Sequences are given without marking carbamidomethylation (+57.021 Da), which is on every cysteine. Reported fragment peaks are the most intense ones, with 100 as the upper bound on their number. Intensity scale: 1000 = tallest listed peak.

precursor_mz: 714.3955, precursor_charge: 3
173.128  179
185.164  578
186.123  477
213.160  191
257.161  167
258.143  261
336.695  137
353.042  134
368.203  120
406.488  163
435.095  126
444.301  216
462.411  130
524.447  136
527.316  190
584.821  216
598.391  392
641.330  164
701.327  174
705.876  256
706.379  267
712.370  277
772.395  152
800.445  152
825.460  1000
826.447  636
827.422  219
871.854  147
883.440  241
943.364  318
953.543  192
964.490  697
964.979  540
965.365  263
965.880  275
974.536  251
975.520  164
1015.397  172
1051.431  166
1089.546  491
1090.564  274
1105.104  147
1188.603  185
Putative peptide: NIRQEALKVDSSMAPLLQK, probability 90%
Formula: C92H161N27O29S; Calculated monoisotopic mass: 2140.1674 Da; Mass error: -1.3 ppm; Protein: Putative cysteine ligase BshC (bshC, A0ABN3Z9N7); Location: 439-457
Matched peaks:
b7	825.460
y10	1089.546
y5	598.391
b6	712.370
y2-NH3	258.143
y9	974.536
b8	953.543
y2-H2O	257.161
b5	641.330
b14++	772.395

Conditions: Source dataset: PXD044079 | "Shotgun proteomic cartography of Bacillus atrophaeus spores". Taxonomy: Bacillus atrophaeus ATCC 9372. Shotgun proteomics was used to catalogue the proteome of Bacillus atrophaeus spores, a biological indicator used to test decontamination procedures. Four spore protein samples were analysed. Peptides were produced with trypsin as the protease. The spectra were recorded on Q Exactive HF.